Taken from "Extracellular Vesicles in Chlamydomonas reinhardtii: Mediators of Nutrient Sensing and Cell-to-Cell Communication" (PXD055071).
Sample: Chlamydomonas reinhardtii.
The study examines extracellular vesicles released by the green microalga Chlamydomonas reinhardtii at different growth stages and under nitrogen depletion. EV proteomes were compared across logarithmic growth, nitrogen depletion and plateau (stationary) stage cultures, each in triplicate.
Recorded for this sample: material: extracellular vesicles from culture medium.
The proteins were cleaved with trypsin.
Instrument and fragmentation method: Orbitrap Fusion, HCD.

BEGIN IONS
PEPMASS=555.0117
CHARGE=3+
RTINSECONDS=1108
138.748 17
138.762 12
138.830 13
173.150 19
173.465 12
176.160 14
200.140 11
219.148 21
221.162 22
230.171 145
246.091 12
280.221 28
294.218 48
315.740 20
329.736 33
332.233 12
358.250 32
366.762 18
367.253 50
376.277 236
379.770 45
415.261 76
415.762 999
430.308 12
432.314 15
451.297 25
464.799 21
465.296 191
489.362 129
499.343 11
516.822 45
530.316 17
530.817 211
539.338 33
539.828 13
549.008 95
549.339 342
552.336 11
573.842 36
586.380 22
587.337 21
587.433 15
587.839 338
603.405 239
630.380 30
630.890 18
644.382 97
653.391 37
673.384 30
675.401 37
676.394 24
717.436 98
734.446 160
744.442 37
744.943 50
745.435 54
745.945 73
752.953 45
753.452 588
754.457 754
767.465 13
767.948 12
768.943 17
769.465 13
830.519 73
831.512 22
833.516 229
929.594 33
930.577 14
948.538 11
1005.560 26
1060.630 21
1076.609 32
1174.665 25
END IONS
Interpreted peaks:
230.17  whole tag
246.09  MN internal
294.22  b1(2+)
329.74  b2(2+)
358.25  b3(2+)
376.28  y1
415.76  b4(2+)
465.30  b5(2+)
489.36  y2
530.82  b6(2+)
549.01  parent-H2O(3+)
549.34  parent-NH3(3+)
586.38  y3-NH3
587.43  b1
587.84  b7(2+)
603.41  y3
644.38  b8(2+)
734.45  y4
830.52  b4
833.52  y5
929.59  b5
948.54  y6
1005.56  y7
1060.63  b6
1076.61  y8
1174.67  b7
First choice: (tmt)-K(tmt)AGDVMNIK(tmt) (prob. 99%)
PTMs: a TMT 6/10/11-plex tag on the N-terminus, a TMT 6/10/11-plex tag on K1 and a TMT 6/10/11-plex tag on K9
Molecular formula: C65[13C]12H134N15[15N]3O19S
Precursor error: +1.5 ppm
Bonds covered: 8 of 8
Observed mass: 1662.013 Da
Cleavage: one end was not made by the enzyme
Order not fixed by the main ion series: none